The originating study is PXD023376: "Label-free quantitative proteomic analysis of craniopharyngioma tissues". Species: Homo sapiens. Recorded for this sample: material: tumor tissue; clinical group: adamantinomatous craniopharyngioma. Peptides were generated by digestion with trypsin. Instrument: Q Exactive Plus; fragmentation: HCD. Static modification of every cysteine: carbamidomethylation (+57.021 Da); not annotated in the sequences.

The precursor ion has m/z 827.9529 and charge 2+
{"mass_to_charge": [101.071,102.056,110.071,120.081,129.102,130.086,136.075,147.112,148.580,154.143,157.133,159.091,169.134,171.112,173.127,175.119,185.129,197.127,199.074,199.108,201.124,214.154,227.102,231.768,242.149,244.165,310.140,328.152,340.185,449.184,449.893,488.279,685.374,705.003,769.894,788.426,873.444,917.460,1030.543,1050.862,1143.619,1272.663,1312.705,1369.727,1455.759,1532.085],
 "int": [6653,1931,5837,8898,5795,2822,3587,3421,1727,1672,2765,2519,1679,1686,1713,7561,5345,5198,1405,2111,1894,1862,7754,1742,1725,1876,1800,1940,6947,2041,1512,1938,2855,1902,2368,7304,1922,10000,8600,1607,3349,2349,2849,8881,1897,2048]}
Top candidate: LATPELLETAQALER
Confidence: confident, 99%
Modified residues: none
Molecular formula: C72H123N19O25
Calculated mass: 1653.8938 Da
Precursor mass error: -1.5 ppm
Explained intensity: 46%
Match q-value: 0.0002
Source protein: eEF1A lysine and N-terminal methyltransferase (METTL13, Q8N6R0)
Protein positions: 660-674
Taxon: Homo sapiens
Observed mass: 1653.891 Da
Stretches of unproven order: L1-A2, T9-Q11, A12-E14
Matched peaks: 175.12: y1, 488.28: y4, 788.43: y7, 917.46: y8, 1030.54: y9, 1143.62: y10, 1272.66: y11, 1369.73: y12, 685.37: y12++, 185.13: b2, 157.13: a2, 340.19: int. PEL, 101.07: immonium Q, 102.06: immonium E